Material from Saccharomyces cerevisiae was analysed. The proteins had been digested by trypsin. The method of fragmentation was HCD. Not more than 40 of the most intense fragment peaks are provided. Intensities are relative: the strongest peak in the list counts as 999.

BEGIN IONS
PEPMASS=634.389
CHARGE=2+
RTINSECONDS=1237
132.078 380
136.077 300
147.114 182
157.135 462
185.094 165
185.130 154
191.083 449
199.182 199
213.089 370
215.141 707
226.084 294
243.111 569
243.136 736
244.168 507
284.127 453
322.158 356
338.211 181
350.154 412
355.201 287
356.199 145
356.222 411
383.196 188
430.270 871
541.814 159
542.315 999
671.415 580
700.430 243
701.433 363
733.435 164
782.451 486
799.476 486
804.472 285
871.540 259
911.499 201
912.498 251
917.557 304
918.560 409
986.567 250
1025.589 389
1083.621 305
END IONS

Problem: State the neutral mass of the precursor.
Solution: By the relation M = (m/z − 1.00728) × 2, M is 1266.763 Da.

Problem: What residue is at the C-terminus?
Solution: That is lysine (K).

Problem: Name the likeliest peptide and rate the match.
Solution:
#1 EILIQGALPSVK, probability 0.99

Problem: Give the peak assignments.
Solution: y(1) (147.11); a(2) (215.14); b(2) (243.14); b(3)-H2O (338.21); b(3) (356.22); y(4) (430.27); y(7) (671.42); y(8)-NH3 (782.45); y(8) (799.48); b(9)-H2O (917.56)

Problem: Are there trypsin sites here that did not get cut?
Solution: No missed sites.

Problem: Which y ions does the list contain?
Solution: y1, y4, y7 and y8.

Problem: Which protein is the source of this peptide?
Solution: Acetyl-CoA carboxylase (ACC1, Q00955), residues 1027 to 1038.